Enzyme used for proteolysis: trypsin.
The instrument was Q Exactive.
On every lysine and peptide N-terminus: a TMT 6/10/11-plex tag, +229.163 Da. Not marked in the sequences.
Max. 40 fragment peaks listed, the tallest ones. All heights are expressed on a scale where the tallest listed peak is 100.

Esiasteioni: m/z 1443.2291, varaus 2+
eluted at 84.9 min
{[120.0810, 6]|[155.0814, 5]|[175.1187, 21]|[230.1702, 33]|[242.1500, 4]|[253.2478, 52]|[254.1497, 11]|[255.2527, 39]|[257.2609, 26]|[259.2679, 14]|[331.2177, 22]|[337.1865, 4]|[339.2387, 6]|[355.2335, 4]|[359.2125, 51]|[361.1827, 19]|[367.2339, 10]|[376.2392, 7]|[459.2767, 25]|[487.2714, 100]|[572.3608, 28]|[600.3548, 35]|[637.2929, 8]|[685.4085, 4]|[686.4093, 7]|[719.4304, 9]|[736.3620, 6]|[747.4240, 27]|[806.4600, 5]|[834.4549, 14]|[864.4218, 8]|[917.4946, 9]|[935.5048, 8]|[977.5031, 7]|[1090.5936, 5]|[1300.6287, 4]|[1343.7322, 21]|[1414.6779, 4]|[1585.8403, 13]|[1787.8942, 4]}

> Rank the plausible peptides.
* EQIFSTYSDNQPGVLIQVFEGER, secure, 99%

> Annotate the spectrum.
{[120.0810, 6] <immonium F>|[155.0814, 5] <internal PG>|[175.1187, 21] <y(1)>|[230.1702, 33] <cleaved tag>|[242.1500, 4] <internal QI>|[253.2478, 52] <unassigned>|[254.1497, 11] <internal PGV>|[255.2527, 39] <unassigned>|[257.2609, 26] <unassigned>|[259.2679, 14] <unassigned>|[331.2177, 22] <a(1)>|[337.1865, 4] <unassigned>|[339.2387, 6] <unassigned>|[355.2335, 4] <internal LIQ>|[359.2125, 51] <b(1)>|[361.1827, 19] <y(3)>|[367.2339, 10] <internal PGVL>|[376.2392, 7] <unassigned>|[459.2767, 25] <a(2)>|[487.2714, 100] <b(2)>|[572.3608, 28] <a(3)>|[600.3548, 35] <b(3)>|[637.2929, 8] <y(5)>|[685.4085, 4] <unassigned>|[686.4093, 7] <unassigned>|[719.4304, 9] <a(4)>|[736.3620, 6] <y(6)>|[747.4240, 27] <b(4)>|[806.4600, 5] <a(5)>|[834.4549, 14] <b(5)>|[864.4218, 8] <y(7)>|[917.4946, 9] <b(6)-18>|[935.5048, 8] <b(6)>|[977.5031, 7] <y(8)>|[1090.5936, 5] <y(9)>|[1300.6287, 4] <b(9)>|[1343.7322, 21] <y(12)>|[1414.6779, 4] <b(10)>|[1585.8403, 13] <y(14)>|[1787.8942, 4] <y(16)>}

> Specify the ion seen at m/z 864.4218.
Identity of m/z 864.4218: y(7) - the last 7 residues (QVFEGER), charge 1+.

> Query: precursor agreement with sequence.
Theory gives m/z 1443.2296; the error is then -0.3 ppm.